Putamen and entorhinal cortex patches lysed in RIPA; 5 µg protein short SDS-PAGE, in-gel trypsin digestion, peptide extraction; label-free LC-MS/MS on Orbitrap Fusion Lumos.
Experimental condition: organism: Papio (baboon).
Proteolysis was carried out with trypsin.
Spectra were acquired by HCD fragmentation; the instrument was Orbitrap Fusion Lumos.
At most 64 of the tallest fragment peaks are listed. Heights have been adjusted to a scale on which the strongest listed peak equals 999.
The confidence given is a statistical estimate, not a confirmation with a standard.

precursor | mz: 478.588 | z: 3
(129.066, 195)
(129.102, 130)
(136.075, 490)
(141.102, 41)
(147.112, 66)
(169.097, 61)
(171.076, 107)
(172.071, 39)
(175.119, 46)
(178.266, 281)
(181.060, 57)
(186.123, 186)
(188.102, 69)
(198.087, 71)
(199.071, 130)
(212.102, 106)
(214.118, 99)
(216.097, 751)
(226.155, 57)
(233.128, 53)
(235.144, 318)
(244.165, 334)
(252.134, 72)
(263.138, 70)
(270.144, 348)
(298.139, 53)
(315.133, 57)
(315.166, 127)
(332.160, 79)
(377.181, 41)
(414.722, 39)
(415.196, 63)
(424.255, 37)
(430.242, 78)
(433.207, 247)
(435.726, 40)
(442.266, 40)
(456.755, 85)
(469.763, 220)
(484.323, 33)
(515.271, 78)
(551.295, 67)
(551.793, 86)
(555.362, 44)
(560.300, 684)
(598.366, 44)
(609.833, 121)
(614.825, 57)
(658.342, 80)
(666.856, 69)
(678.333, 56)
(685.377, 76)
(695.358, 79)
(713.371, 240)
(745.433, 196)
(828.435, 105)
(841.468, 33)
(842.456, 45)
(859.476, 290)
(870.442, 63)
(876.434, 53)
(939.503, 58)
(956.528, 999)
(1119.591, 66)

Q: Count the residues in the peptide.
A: Residues: 12.

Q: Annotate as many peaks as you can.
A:
129.10 → y1-H2O
136.08 → imm(Y)
147.11 → y1
186.12 → int NV-CO
188.10 → a2
198.09 → b2-H2O
199.07 → b2-NH3
212.10 → int PN
214.12 → int NV
216.10 → b2
226.16 → y2-H2O
235.14 → int VY-CO
244.17 → y2
263.14 → int VY
298.14 → b3-NH3
315.17 → b3
377.18 → int NVY
424.26 → y4-H2O
430.24 → y7++
442.27 → y4
469.76 → y8-H2O++
515.27 → int PNFR
551.30 → y9-H2O++
551.79 → y9-H2O++ 13C
560.30 → y9++
598.37 → y5
609.83 → y10++
658.34 → y11-NH3++
666.86 → y11++
713.37 → int PNFRPT
745.43 → y6
841.47 → y7-H2O
842.46 → y7-NH3
859.48 → y7
939.50 → y8-NH3
956.53 → y8
1119.59 → y9

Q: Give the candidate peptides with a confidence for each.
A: TNVYPNFRPTPK - 0.99

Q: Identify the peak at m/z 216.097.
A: The peak at m/z 216.097 is the ion b2, which here means the first 2 residues (TN), charge 1+.

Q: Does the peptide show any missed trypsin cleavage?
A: Count: 0.

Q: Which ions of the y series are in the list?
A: y1, y2, y4, y5, y6, y7, y8, y9, y10 and y11.

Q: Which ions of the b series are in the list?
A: b2 and b3.